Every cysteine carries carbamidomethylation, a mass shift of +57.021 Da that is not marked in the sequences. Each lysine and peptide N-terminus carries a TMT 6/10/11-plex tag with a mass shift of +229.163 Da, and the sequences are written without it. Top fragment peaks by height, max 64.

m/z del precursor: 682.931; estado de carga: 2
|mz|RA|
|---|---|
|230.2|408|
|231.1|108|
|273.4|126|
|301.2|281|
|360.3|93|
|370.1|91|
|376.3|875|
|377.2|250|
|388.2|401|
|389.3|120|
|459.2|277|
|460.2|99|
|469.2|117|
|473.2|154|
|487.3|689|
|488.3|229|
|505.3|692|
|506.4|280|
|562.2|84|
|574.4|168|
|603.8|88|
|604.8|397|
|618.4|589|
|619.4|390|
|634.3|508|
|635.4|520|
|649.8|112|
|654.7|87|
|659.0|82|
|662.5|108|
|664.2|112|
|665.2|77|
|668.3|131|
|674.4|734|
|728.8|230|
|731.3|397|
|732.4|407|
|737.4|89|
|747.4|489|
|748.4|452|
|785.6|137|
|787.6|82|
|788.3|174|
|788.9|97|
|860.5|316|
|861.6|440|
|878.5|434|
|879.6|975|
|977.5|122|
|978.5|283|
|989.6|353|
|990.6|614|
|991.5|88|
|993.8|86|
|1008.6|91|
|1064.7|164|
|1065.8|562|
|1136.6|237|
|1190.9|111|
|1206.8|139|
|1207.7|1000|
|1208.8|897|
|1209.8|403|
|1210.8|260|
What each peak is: [(376.3, "y1"), (505.3, "y2"), (487.3, "b3"), (618.4, "y3"), (634.3, "b4"), (747.4, "b5"), (878.5, "y5"), (388.2, "b2"), (731.3, "y4"), (989.6, "b7"), (860.5, "b6"), (301.2, "b1"), (506.4, "y2+i"), (459.2, "a3"), (377.2, "y1+i"), (488.3, "b3+i"), (1064.7, "y7"), (977.5, "y6"), (389.3, "b2+i"), (469.2, "b3-H2O"), (360.3, "a2"), (370.1, "b2-H2O")]
Proposed sequence: ASVFLLEK
Match confidence: 0.99
Modifications: only the fixed ones | Molecular formula: C59[13C]8H111N11[15N]2O16 | Share of listed intensity explained: 40% | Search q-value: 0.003 | Source protein: THO complex subunit 3 (THOC3, Q96J01) | Residues: 79-86 | Termini: one end was not made by the enzyme | Residues whose order the peaks leave open: none

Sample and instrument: Biological source: Homo sapiens. The study evaluates how the choice of heating temperatures affects the sensitivity of the proteome integral solubility alteration (PISA) thermal shift assay. Human cell line lysate was treated with a ligand (here 10 mM NAD) or control, heated at selected temperatures (52 and 54 °C), and the soluble fractions were compared by TMT-based quantitative proteomics. Sample details: material: cell line lysate. Digestion was done with trypsin. Fragment spectra were generated by CID and measured on Orbitrap Fusion. Fragment masses are of low resolution, good to about 0.5 m/z.